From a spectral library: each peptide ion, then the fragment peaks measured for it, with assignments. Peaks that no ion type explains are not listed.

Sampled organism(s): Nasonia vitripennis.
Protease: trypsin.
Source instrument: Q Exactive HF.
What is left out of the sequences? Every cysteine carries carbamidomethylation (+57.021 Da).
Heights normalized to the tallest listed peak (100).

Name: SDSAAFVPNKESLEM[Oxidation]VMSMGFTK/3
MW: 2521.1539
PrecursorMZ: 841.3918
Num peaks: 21
203.0661 25 b2
272.0884 34 b3-H2O
340.1970 20 int. PNK
343.1230 30 b4-H2O
414.1648 21 b5-H2O
432.1743 21 b5
452.2518 23 y4
579.2365 25 b6
669.3572 23 int. PNKESL
670.3276 46 y6
801.3630 49 y7
890.9381 34 y16-CH4SO++
891.4349 44 y16-CH4SO++ isotope
900.4365 30 y8
914.4304 36 y16-NH3++
922.9340 100 y16++
972.4650 32 y17++
983.4769 30 y9-CH4SO
1047.4794 34 y9
1176.5190 25 y10
1376.6354 20 y12
Reliability: 99%